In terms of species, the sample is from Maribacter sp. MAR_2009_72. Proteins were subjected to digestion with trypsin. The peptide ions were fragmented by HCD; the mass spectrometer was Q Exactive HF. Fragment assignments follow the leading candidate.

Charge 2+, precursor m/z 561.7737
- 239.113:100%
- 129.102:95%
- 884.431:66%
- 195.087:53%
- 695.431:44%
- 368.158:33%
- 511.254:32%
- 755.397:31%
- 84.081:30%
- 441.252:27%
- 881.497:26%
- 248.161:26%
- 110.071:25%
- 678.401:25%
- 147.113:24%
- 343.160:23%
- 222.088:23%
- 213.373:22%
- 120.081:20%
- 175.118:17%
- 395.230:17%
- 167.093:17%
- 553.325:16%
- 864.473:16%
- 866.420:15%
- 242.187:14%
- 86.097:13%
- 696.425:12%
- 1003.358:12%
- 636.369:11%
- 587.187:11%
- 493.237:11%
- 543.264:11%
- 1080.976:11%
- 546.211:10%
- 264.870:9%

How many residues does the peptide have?
The peptide is 10 residues long.

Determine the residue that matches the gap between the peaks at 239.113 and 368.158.
Gap: 129.045 | Match: glutamate (E) | Residue mass: 129.043

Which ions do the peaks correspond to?
imm. K-NH3 84.08, imm. H 110.07, imm. F 120.08, y1-H2O 129.10, y1 147.11, b2 239.11, y2 248.16, b3 368.16, y3 395.23, y9^2 511.25, y7 755.40, y8-H2O 866.42, y8 884.43

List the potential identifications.
THETSTAFTK
Confidence: 99%